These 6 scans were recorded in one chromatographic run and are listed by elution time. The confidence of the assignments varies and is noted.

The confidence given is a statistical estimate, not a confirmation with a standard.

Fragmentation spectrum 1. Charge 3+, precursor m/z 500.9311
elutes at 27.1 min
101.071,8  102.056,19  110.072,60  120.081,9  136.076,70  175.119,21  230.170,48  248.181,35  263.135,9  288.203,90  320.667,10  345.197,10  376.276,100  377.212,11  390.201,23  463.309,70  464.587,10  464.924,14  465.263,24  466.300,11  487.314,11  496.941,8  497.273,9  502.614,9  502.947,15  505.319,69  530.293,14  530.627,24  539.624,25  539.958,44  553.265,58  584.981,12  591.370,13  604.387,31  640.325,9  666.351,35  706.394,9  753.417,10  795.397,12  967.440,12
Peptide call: (tmt)-C(cam)YLEDGASK(tmt)
Chance of being right: 99%
Modifications: a TMT 6/10/11-plex tag on the N-terminus, carbamidomethylation on C1 and a TMT 6/10/11-plex tag on K9 | Chemical formula: C59[13C]8H107N13[15N]2O21S
Fragment matches:
mz,ion
102.06,imm(E)
136.08,imm(Y)
230.17,tag ion
376.28,y1
390.20,b1
463.31,y2
553.27,b2
591.37,y4
666.35,b3
706.39,y5
795.40,b4
967.44,b6

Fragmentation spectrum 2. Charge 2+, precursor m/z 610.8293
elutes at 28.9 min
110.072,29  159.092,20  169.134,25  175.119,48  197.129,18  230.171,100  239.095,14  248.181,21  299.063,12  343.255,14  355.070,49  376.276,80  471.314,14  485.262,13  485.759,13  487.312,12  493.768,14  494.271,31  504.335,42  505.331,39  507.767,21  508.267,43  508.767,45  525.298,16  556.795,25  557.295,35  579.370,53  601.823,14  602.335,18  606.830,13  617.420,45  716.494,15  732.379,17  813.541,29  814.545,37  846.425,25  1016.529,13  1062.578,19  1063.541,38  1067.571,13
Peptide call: (tmt)-MLEENLSR
Chance of being right: 90%
Modifications: a TMT 6/10/11-plex tag on the N-terminus | Chemical formula: C48[13C]4H90N13[15N]O17S
Fragment matches:
mz,ion
175.12,y1
230.17,tag ion
601.82,p-H2O++
732.38,b4
846.43,b5

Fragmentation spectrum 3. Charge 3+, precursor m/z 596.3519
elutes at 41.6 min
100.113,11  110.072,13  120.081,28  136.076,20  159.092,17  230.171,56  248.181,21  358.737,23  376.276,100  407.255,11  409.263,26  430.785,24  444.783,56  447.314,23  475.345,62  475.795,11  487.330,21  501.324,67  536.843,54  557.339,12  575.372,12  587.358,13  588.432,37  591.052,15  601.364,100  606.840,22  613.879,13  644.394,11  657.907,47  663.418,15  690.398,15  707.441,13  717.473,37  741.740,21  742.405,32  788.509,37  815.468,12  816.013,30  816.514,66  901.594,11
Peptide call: (tmt)-RPLPAWFDQAK(tmt)
Chance of being right: 99%
Modifications: a TMT 6/10/11-plex tag on the N-terminus and a TMT 6/10/11-plex tag on K11 | Chemical formula: C79[13C]8H133N19[15N]2O19
Fragment matches:
mz,ion
120.08,imm(F)
159.09,imm(W)
230.17,tag ion
376.28,y1
447.31,y2
475.80,b6++
575.37,y3
606.84,b8++
690.40,y4

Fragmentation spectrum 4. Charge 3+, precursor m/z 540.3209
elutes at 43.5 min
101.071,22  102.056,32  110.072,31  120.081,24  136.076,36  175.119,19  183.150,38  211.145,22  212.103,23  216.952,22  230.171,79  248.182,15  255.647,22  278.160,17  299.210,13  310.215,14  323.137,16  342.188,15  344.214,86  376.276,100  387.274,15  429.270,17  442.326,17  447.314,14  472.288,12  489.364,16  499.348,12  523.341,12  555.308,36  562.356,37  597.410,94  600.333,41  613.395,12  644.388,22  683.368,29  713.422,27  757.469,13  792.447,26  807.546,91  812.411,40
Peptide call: (tmt)-NPNQEPIPIVLR
Chance of being right: 99%
Modifications: a TMT 6/10/11-plex tag on the N-terminus | Chemical formula: C70[13C]4H124N19[15N]O20
Fragment matches:
mz,ion
101.07,imm(Q)
102.06,imm(E)
175.12,y1
230.17,tag ion
299.21,y5++
310.22,internal-PIV
344.21,b1
387.27,y3
555.31,b3
597.41,y5
683.37,b4
807.55,y7
812.41,b5

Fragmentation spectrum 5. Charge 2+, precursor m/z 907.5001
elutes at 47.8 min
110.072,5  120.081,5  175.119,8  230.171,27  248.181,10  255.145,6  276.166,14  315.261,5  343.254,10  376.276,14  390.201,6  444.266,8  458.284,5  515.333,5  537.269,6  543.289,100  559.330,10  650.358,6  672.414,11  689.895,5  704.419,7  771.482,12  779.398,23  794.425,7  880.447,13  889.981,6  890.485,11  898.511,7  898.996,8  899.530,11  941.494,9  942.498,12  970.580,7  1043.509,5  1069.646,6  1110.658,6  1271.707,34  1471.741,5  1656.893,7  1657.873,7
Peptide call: (tmt)-LSELVQAVSDPSSPR
Chance of being right: 99%
Modifications: a TMT 6/10/11-plex tag on the N-terminus | Chemical formula: C75[13C]4H133N20[15N]O27
Fragment matches:
mz,ion
175.12,y1
230.17,tag ion
255.15,y2-NH3
315.26,a1
343.25,b1
543.29,y5
559.33,b3
672.41,b4
771.48,b5
970.58,b7
1043.51,y10
1069.65,b8
1271.71,b10
1471.74,y14

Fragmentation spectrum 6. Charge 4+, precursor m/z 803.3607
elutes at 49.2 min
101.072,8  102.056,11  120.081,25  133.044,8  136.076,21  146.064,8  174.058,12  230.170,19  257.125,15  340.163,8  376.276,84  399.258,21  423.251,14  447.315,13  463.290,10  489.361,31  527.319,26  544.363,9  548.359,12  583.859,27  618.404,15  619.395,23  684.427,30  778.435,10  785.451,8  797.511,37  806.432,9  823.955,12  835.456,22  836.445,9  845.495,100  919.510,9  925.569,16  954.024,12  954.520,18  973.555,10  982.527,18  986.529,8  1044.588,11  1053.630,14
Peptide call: (ac)-MEDSM(ox)DM(ox)DMSPLRPQNYLFGC(cam)ELK(tmt)
Chance of being right: 25%
Also possible: (ac)-MEDSM(ox)DMDM(ox)SPLRPQNYLFGC(cam)ELK(tmt) (25%); (ac)-MEDSMDM(ox)DM(ox)SPLRPQNYLFGC(cam)ELK(tmt) (25%); (ac)-M(ox)EDSM(ox)DMDMSPLRPQNYLFGC(cam)ELK(tmt) (5%)
Fragment matches (top candidate):
mz,ion
101.07,imm(Q)
102.06,imm(E)
120.08,imm(F)
133.04,imm(C(cam))
136.08,imm(Y)
146.06,a1
174.06,b1
230.17,tag ion
340.16,internal-PQN
376.28,y1
489.36,y2
618.40,y3
778.44,y4
835.46,y5
982.53,y6
Probable co-eluting peptide: (tmt)-ALQAAIQQLAEAQPEATAK(tmt) [z=3] - y2 447.32, y3 548.36, y4 619.40, b5 684.43, b6 797.51, y6 845.50, b7 925.57, y7 973.56, y8 1044.59, b8 1053.63

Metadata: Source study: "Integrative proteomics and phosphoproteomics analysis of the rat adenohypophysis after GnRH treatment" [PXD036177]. The sample was sourced from Rattus norvegicus. Conditions of this sample: material: adenohypophysis; multiplexed conditions: negative control and GnRH (gonadorelin) treated. The proteins underwent trypsin digestion. Recorded with HCD fragmentation (instrument: Q Exactive HF).